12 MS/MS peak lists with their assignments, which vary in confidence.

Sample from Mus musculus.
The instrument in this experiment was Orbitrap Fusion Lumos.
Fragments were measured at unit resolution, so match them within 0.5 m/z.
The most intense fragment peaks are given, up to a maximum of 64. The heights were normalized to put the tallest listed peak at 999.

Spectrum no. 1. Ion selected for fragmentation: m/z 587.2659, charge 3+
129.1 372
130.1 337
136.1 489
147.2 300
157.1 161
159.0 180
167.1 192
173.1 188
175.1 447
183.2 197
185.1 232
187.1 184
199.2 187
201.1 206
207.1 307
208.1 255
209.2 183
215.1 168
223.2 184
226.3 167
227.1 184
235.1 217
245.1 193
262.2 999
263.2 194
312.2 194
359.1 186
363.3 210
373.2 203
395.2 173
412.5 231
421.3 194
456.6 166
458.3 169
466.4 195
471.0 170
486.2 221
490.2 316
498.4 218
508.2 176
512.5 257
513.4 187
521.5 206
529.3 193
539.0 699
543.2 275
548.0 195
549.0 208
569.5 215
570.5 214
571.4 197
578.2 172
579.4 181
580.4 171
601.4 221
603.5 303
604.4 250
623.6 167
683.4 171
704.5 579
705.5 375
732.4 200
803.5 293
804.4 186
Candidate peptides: unidentified

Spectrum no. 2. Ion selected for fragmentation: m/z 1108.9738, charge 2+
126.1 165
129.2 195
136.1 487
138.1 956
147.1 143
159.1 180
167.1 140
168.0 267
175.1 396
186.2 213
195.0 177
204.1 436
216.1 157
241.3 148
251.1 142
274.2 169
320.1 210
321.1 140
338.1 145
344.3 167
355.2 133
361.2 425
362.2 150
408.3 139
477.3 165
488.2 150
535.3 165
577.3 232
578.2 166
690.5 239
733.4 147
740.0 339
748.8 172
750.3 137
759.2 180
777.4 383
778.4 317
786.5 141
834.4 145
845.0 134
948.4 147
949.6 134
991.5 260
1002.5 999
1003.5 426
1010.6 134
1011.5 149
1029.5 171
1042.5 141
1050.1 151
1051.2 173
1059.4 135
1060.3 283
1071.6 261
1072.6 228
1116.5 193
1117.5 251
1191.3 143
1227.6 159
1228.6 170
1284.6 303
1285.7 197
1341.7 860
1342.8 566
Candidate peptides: no peptide assigned

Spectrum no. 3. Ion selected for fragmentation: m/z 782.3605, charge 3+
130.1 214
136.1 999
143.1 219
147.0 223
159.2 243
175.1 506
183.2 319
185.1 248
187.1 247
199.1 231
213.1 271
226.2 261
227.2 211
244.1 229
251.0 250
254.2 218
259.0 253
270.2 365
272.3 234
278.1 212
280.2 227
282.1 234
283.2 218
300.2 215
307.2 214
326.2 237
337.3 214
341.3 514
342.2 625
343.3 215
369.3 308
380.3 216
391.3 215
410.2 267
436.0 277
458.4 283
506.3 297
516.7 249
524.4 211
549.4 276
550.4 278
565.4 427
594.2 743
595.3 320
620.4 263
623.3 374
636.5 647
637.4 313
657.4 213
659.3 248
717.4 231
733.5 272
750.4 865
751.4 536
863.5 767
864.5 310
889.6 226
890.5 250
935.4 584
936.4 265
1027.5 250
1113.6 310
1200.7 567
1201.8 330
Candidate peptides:
- LTS(ph)PDPEDPLSSYINANYIR [moderate]
- LT(ph)SPDPEDPLSSYINANYIR [very low]
The fragments leave the site open.
Peak labels (best match): 136.1 [Y immonium]; 175.1 [y1]; 187.1 [a2]; 226.2 [y3^2+]; 270.2 [y2-H2O]; 524.4 [b10-H3PO4^2+]; 565.4 [y4]; 594.2 [b5]; 595.3 [b5 M+1]; 636.5 [y5]; 637.4 [y5 M+1]; 657.4 [y11^2+]; 750.4 [y6]; 751.4 [y6 M+1]; 863.5 [y7]; 864.5 [y7 M+1]; 935.4 [b8]; 936.4 [b8 M+1]; 1113.6 [y9]; 1200.7 [y10]; 1201.8 [y10 M+1]

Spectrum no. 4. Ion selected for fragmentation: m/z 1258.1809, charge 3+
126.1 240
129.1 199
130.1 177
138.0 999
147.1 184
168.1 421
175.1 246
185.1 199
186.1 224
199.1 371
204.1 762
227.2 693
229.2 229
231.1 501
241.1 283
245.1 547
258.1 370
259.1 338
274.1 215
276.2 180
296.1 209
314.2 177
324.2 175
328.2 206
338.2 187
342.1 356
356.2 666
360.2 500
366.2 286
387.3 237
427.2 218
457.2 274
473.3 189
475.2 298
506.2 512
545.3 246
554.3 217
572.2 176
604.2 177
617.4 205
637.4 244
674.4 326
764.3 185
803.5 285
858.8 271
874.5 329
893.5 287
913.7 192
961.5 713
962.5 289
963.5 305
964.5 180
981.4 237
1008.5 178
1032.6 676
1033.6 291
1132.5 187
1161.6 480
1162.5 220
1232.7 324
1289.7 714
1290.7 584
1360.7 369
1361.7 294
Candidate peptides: unidentified

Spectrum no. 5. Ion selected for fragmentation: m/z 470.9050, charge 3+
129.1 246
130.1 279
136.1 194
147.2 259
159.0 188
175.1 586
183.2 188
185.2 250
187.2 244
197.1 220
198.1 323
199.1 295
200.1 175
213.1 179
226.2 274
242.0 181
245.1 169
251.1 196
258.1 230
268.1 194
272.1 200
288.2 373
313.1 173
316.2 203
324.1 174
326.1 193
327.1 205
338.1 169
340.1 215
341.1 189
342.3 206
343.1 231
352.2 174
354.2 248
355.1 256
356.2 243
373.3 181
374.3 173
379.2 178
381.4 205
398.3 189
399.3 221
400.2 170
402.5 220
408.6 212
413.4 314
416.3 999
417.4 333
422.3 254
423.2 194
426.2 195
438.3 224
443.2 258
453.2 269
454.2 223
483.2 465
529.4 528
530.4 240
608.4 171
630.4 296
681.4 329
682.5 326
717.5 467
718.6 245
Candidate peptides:
- GS(ph)VQELSTIQIR [high]
Elemental formula: C56H100N17O23P
Peak labels: 175.1 [y1]; 197.1 [a2]; 288.2 [y2]; 324.1 [b3]; 342.3 [b7-H3PO4^2+]; 354.2 [b4-H3PO4]; 398.3 [y3-H2O]; 399.3 [y3-NH3]; 416.3 [y3]; 417.4 [y3 M+1]; 438.3 [precursor-H3PO4^3+]; 483.2 [b5-H3PO4]; 529.4 [y4]; 530.4 [y4 M+1]; 630.4 [y5]; 717.5 [y6]; 718.6 [y6 M+1]

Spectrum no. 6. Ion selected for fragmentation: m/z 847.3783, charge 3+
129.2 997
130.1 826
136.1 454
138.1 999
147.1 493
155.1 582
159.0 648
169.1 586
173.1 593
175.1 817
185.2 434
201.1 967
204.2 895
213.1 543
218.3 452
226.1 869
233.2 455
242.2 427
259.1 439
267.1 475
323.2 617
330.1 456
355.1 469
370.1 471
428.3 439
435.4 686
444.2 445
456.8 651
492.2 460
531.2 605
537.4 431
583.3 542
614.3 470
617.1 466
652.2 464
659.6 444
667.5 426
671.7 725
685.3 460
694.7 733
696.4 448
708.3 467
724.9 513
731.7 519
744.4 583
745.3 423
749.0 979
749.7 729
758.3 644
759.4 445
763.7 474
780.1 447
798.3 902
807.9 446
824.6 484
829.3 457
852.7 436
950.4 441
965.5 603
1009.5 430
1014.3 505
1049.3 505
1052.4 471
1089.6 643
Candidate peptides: none found

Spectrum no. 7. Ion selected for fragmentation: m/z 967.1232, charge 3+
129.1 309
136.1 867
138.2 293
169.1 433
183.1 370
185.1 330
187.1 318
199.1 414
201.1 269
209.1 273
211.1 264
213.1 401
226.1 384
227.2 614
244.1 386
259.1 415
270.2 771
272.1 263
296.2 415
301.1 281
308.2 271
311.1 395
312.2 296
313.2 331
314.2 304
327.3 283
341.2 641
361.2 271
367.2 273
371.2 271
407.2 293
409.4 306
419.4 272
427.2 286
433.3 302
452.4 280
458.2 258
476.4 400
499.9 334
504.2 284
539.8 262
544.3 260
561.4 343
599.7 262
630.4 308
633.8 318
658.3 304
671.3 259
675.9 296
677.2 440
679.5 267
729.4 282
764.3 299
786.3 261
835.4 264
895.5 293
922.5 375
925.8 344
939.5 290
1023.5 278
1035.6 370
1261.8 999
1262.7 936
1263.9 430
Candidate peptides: unidentified

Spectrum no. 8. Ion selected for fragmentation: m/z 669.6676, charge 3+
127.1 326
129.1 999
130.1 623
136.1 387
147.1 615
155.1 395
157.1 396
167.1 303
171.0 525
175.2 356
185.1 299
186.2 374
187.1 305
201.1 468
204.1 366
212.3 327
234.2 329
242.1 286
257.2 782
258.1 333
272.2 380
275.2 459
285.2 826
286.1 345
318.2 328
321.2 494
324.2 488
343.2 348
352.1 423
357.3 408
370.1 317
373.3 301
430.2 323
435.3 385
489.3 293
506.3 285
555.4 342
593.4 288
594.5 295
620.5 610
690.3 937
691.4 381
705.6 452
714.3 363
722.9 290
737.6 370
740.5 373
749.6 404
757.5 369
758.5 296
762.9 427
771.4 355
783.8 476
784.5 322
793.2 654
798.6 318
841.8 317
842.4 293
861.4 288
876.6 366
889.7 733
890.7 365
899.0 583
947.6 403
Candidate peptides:
- LGGPSASLRPLTS(ph)PSANSSK [moderate]
- LGGPSASLRPLT(ph)SPSANSSK [very low]
The fragments leave the site open.
Peak labels (best match): 129.1 [y1-H2O]; 147.1 [y1]; 171.0 [b2]; 234.2 [y2]; 242.1 [b6^2+]; 321.2 [y3]; 435.3 [y4]; 489.3 [y5-NH3]; 506.3 [y5]; 593.4 [y6]; 690.3 [y7]; 691.4 [y7 M+1]; 762.9 [y14^2+]; 798.6 [y15^2+]; 841.8 [y16^2+ or y17-H3PO4^2+]; 947.6 [y19^2+]

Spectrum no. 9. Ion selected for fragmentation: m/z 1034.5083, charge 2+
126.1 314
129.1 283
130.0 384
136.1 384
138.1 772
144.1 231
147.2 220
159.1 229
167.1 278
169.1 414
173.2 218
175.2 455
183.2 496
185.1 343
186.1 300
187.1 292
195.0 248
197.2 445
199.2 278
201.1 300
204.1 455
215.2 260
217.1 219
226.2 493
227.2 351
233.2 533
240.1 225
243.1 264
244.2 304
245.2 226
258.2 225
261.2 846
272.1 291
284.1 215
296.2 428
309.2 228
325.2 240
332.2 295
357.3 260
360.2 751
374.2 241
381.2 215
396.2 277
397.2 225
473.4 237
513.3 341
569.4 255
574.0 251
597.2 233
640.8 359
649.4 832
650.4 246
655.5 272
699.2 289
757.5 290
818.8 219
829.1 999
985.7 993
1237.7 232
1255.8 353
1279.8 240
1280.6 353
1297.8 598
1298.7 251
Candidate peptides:
- LTVPYVPQVTDEDRLS(ph)R [high]
- LTVPYVPQVT(ph)DEDRLSR [very low]
The fragments leave the site open.
Elemental formula: C87H143N24O32P
Peak labels (best match): 136.1 [Y immonium]; 175.2 [y1]; 197.2 [b2-H2O]; 215.2 [b2]; 244.2 [y2-H3PO4]; 296.2 [b3-H2O]; 357.3 [y3-H3PO4]; 513.3 [y4-H3PO4]; 649.4 [y11-H3PO4^2+]; 655.5 [b6-H2O]; 757.5 [y6-H3PO4]; 829.1 [y14-H3PO4^2+ or y13^2+]; 985.7 [precursor-H3PO4^2+]; 1297.8 [y11-H3PO4]

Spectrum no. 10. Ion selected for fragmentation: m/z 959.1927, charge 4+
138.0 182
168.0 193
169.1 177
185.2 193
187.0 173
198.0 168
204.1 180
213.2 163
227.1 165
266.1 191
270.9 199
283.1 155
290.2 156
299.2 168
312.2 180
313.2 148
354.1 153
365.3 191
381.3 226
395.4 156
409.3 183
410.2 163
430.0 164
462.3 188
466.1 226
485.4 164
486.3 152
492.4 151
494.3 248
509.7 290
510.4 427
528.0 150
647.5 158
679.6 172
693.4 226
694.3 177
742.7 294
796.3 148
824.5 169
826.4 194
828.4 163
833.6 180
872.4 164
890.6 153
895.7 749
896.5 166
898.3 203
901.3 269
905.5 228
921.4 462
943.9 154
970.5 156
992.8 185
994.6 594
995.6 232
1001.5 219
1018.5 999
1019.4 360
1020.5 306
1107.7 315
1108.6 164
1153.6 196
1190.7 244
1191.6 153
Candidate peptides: unknown

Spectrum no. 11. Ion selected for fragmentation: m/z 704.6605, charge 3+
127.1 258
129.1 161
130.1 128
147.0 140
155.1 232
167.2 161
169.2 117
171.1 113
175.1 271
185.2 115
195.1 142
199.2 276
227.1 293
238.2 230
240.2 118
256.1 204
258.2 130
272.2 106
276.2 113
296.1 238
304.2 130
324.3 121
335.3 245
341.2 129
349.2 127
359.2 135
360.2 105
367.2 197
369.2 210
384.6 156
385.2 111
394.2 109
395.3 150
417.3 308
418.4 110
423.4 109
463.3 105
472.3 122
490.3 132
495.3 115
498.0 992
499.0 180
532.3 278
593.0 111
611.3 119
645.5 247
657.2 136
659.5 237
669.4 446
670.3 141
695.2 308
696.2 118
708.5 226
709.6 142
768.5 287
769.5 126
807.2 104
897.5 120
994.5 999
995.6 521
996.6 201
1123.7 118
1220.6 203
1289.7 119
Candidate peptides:
- GPTEQLVS(ph)PEPEVHDIER [very high]
Elemental formula: C87H139N24O35P
Peak labels: 127.1 [a2]; 155.1 [b2]; 175.1 [y1]; 238.2 [b3-H2O]; 256.1 [b3]; 304.2 [y2]; 335.3 [y5^2+]; 367.2 [b4-H2O]; 385.2 [b4]; 417.3 [y3]; 418.4 [y3 M+1]; 495.3 [b5-H2O or b9^2+]; 498.0 [y8^2+]; 532.3 [y4]; 645.5 [y11-H3PO4^2+]; 669.4 [y5]; 670.3 [y5 M+1]; 695.2 [y12-H3PO4^2+]; 768.5 [y6]; 769.5 [y6 M+1]; 897.5 [y7]; 994.5 [y8]; 995.6 [y8 M+1]; 1123.7 [y9]; 1220.6 [y10]; 1289.7 [y11-H3PO4]

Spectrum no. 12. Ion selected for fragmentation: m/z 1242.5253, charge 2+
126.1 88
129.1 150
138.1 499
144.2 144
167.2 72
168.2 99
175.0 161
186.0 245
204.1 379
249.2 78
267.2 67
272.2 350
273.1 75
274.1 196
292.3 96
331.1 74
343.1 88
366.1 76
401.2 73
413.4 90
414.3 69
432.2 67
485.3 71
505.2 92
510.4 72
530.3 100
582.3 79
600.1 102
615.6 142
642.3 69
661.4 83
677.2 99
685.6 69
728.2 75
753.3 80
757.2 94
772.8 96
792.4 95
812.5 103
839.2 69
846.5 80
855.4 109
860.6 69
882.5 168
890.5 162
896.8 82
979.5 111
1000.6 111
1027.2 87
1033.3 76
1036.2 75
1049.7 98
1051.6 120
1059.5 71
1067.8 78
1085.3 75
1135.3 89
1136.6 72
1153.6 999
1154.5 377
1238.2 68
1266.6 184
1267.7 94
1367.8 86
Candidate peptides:
- KYS(ph)NSDNVETIPNSGHMEEPR [low]
- KYSNS(ph)DNVETIPNSGHMEEPR [low]
The fragments leave the site open.
Peak labels (best match): 175.0 [y1]; 272.2 [y2]; 274.1 [b2-H2O]; 292.3 [b2]; 401.2 [y3]; 530.3 [y4]; 642.3 [b5-H2O]; 661.4 [y5]; 757.2 [b6-H2O]; 846.5 [y15-H2O^2+]; 855.4 [y7]; 890.5 [b8-H3PO4]; 1136.6 [y10-NH3]; 1153.6 [y10]; 1154.5 [y10 M+1]; 1266.6 [y11]; 1267.7 [y11 M+1]; 1367.8 [y12]